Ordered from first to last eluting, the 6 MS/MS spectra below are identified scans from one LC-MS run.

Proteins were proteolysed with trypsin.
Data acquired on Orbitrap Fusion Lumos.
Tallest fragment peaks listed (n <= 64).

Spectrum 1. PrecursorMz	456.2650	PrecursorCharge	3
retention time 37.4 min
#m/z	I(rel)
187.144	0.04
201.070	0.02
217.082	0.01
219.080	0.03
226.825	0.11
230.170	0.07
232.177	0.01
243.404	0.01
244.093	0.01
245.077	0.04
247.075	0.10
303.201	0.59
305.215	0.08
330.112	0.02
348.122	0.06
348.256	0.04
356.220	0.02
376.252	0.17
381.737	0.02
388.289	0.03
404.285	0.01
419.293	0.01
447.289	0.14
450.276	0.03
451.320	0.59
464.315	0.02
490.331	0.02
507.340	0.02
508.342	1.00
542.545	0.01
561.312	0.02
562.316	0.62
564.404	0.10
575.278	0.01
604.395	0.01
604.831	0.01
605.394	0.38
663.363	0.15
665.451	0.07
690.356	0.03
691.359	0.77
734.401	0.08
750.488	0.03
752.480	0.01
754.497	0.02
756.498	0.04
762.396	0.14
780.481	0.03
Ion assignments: 451.320 -> y1 +K[TMTpro], 508.342 -> y2 +G, 605.394 -> y3 +P, 303.201 -> y3(2+), 376.252 -> b1 +[TMTpro]-A, 447.289 -> b2 +A, 562.316 -> b3 +D, 691.359 -> b4 +E, 762.396 -> b5 +A, 490.331 -> y2-18, 348.256 -> a1, 419.293 -> a2, 663.363 -> a4, 734.401 -> a5, 217.082 -> internal DE-28, 245.077 -> internal DE, 305.215 -> whole tag
Candidates:
1. [TMTpro]-AADEAPGK[TMTpro] (confidence 0.99)
Modifications: a TMTpro tag on the N-terminus and a TMTpro tag on K8 | Calculated mass: 1365.7749 Da | Precursor mass error: -1.3 ppm | Stretches of unproven order: none

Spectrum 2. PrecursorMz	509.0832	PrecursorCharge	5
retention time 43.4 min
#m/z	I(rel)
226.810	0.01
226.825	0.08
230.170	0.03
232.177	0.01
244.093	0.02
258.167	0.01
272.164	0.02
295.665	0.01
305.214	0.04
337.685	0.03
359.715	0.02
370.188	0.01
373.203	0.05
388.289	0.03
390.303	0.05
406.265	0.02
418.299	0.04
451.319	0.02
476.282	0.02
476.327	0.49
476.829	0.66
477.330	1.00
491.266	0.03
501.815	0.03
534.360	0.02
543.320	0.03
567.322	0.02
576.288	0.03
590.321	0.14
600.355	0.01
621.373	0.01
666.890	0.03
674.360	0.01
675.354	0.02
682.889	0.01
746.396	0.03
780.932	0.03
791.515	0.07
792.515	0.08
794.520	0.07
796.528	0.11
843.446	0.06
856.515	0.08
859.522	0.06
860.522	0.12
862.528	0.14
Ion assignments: 576.288 -> y4, 675.354 -> y5 +V, 746.396 -> y6 +A, 843.446 -> y7 +P, 666.890 -> y9(2+) +GK[TMTpro], 780.932 -> y11(2+) +PM, 406.265 -> b1 +[TMTpro]-T, 543.320 -> b2 +H, 272.164 -> b2(2+), 674.360 -> b3 +M, 337.685 -> b3(2+), 373.203 -> b4(2+) +A, 491.266 -> b6(2+) +VH, 305.214 -> whole tag
Candidates:
1. [TMTpro]-THMAVHPMGK[TMTpro]PAVTHYR (confidence 0.90)
Modifications: a TMTpro tag on the N-terminus and a TMTpro tag on K10 | Calculated mass: 2540.3754 Da | Precursor mass error: +1.7 ppm | Stretches of unproven order: V5-H6, P7-M8, G9-K10, T14-R17

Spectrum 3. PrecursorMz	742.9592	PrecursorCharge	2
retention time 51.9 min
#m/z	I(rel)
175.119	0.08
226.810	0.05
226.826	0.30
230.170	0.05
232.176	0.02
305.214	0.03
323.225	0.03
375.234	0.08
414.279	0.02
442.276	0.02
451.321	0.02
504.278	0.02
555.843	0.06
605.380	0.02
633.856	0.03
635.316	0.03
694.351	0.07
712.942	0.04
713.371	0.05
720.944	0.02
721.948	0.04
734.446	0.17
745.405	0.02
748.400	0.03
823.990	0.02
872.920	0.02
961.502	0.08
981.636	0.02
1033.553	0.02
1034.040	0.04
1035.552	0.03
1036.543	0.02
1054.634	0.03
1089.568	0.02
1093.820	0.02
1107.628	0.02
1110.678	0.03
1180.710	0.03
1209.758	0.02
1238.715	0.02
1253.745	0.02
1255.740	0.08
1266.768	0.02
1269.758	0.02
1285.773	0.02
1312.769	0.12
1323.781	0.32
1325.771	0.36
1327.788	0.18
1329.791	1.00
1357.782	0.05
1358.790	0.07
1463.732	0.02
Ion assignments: 175.119 -> y1 +R, 375.234 -> y3 +VT, 504.278 -> y4 +E, 635.316 -> y5 +M, 748.400 -> y6 +L, 981.636 -> b3 +[TMTpro]-K[TMTpro]LM, 1110.678 -> b4 +E, 555.843 -> b4(2+), 1209.758 -> b5 +V, 605.380 -> b5(2+), 734.446 -> p-17(2+), 305.214 -> whole tag
Candidates:
1. [TMTpro]-K[TMTpro]LMEVTR (confidence 0.90)
Modifications: a TMTpro tag on the N-terminus and a TMTpro tag on K1 | Calculated mass: 1483.9042 Da | Precursor mass error: -0.2 ppm | Stretches of unproven order: none

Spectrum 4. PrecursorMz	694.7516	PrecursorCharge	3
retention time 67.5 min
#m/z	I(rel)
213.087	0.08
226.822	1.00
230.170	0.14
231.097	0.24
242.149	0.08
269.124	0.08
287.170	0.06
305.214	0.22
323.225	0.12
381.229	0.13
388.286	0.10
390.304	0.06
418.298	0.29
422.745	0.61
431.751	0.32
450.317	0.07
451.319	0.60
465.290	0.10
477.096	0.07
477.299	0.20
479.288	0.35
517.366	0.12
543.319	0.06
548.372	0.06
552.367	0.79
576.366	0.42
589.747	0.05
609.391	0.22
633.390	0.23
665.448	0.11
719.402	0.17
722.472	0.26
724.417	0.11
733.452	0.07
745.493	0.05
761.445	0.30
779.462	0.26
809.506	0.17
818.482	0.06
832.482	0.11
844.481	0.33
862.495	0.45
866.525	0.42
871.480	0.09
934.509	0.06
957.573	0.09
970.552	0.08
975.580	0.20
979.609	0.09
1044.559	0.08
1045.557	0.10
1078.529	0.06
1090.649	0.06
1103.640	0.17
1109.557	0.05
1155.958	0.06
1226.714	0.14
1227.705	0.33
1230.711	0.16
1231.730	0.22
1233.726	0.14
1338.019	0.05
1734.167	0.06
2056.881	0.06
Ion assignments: 451.319 -> y1 +K[TMTpro], 552.367 -> y2 +T, 665.448 -> y3 +I, 722.472 -> y4 +G, 809.506 -> y5 +S, 866.525 -> y6 +G, 979.609 -> y7 +I, 477.299 -> b2 +[TMTpro]-TA, 576.366 -> b3 +V, 633.390 -> b4 +G, 761.445 -> b5 +Q, 862.495 -> b6 +T, 975.580 -> b7 +I, 1103.640 -> b8 +Q, 1090.649 -> y8-17, 844.481 -> b6-18, 957.573 -> b7-18, 548.372 -> a3, 733.452 -> a5, 242.149 -> internal IQ, 305.214 -> whole tag
Candidates:
1. [TMTpro]-TAVGQTIQIGSGITK[TMTpro] (confidence 0.99)
Modifications: a TMTpro tag on the N-terminus and a TMTpro tag on K15 | Calculated mass: 2081.2341 Da | Precursor mass error: -0.6 ppm | Stretches of unproven order: T1-A2

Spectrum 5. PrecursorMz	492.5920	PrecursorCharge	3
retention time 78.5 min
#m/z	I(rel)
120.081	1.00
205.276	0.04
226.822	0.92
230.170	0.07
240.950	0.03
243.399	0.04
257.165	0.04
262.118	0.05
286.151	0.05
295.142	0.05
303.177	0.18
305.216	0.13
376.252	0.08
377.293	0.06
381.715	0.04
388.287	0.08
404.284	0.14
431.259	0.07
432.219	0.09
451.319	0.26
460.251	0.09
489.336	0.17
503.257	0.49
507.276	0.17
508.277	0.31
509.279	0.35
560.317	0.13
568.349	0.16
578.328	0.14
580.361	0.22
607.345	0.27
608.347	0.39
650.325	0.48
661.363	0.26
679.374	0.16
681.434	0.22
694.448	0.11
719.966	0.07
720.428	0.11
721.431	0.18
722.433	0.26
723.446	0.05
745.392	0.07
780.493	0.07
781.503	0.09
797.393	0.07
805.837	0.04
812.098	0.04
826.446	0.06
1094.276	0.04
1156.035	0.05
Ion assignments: 303.177 -> y2 +QR, 432.219 -> y3 +E, 503.257 -> y4 +A, 650.325 -> y5 +F, 797.393 -> y6 +F, 578.328 -> b2 +[TMTpro]-WS, 679.374 -> b3 +T, 826.446 -> b4 +F, 286.151 -> y2-17, 560.317 -> b2-18, 661.363 -> b3-18, 120.081 -> immonium F, 305.216 -> whole tag
Candidates:
1. [TMTpro]-WSTFFAEQR (confidence 0.99)
Modifications: a TMTpro tag on the N-terminus | Calculated mass: 1474.7530 Da | Precursor mass error: +0.8 ppm | Stretches of unproven order: W1-S2, Q8-R9

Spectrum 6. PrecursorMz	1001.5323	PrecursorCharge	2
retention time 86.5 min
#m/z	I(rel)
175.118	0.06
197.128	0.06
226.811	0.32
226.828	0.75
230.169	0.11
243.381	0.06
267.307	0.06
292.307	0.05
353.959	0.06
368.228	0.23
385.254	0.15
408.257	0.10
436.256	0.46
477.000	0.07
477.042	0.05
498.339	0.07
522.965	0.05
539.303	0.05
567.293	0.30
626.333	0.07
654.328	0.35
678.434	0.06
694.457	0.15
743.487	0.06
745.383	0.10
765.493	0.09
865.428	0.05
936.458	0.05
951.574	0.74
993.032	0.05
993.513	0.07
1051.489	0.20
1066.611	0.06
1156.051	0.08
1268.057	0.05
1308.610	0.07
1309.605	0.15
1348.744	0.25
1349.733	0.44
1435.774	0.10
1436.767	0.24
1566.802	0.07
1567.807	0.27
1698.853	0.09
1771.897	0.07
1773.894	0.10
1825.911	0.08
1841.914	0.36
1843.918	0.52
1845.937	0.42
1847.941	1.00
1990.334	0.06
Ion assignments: 175.118 -> y1 +R, 385.254 -> y3 +PI, 498.339 -> y4 +L, 694.457 -> y6 +PV, 765.493 -> y7 +A, 951.574 -> y8 +W, 1066.611 -> y9 +D, 1348.744 -> y12 +PNA, 1435.774 -> y13 +S, 1566.802 -> y14 +M, 436.256 -> b1 +[TMTpro]-M, 567.293 -> b2 +M, 654.328 -> b3 +S, 865.428 -> b5 +PN, 936.458 -> b6 +A, 1051.489 -> b7 +D, 1308.610 -> b9 +WA, 368.228 -> y3-17, 408.257 -> a1, 539.303 -> a2, 626.333 -> a3, 993.032 -> p-17(2+)
Candidates:
1. [TMTpro]-MMSPNADWAPVLPIR (confidence 0.99)
Modifications: a TMTpro tag on the N-terminus | Calculated mass: 2001.0501 Da | Precursor mass error: -0.0 ppm | Stretches of unproven order: P4-N5, P10-V11, P13-I14